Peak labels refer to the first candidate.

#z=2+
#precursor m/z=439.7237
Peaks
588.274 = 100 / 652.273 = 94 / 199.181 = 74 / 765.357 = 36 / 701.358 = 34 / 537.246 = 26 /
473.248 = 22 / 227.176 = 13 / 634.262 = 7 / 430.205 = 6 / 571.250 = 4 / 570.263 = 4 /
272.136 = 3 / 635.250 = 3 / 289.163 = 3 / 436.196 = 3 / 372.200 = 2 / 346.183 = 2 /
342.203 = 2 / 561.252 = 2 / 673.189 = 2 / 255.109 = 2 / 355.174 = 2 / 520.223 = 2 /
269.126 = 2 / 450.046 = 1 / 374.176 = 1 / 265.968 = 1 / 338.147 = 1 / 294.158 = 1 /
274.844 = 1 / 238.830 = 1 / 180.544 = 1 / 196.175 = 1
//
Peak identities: y2 289.163; y3 436.196; y4 537.246; y4^2 269.126; y5 652.273; y6 765.357; b2 227.176; b3 342.203; y2-NH3 272.136; y3-CH4SO 372.200; y4-CH4SO 473.248; y4-NH3 520.223; y5-CH4SO 588.274; y5-H2O 634.262; y5-NH3 635.250; y6-CH4SO 701.358; y6-H2O^2 374.176; a2 199.181
Peptide: LLDTM[Oxidation]NR
Conf.: 0.99
Modifications: oxidation on M5
Calculated monoisotopic mass: 877.4328 Da
Mass error: +0.1 ppm
Measured neutral mass: 877.433 Da
Order taken from the database: N6-R7

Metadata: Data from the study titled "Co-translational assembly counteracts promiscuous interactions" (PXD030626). Material from Saccharomyces cerevisiae was analysed. Recorded for this sample: material: affinity pull-down eluate. The peptides come from proteins digested with trypsin. What were the spectra measured on? Orbitrap Fusion Lumos. Fragments with a clear isotope pattern were recalculated as singly charged ions.